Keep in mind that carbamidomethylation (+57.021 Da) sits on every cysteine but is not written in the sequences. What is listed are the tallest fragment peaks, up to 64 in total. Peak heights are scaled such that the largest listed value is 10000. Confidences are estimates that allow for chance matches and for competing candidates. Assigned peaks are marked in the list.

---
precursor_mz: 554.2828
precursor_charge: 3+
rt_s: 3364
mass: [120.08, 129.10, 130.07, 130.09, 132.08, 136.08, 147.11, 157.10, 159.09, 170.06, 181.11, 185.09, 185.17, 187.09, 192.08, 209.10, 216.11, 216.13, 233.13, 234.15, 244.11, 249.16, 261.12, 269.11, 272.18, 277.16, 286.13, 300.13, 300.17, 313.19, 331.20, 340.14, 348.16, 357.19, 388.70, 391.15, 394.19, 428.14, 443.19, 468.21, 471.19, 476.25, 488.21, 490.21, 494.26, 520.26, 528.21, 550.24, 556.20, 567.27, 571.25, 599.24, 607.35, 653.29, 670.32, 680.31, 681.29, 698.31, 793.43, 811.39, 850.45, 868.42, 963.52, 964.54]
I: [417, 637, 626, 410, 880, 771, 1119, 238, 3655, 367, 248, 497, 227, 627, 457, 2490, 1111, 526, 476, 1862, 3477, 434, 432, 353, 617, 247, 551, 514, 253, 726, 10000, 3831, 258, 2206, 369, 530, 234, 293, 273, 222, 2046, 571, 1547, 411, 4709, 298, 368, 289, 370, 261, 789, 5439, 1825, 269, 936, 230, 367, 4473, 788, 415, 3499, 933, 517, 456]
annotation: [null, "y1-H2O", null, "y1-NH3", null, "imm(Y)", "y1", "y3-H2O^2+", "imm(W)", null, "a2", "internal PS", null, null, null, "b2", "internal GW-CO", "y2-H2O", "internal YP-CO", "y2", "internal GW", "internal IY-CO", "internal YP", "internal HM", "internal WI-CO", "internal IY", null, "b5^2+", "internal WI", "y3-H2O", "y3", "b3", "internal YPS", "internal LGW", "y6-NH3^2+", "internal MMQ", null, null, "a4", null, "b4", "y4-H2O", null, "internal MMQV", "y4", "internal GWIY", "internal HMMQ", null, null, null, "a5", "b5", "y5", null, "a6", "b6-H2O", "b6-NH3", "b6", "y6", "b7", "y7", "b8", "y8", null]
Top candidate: AHMMQVLGWIYPSK - confident, 99%
Theoretical neutral mass: 1659.8265 Da | Precursor mass error: +0.0 ppm | Intensity explained: 89% | Organism: Gibberella zeae

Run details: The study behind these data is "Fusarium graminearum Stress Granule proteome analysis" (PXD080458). The sample is from Fusarium graminearum. Proteins were cut into peptides with trypsin. Recorded on Q Exactive.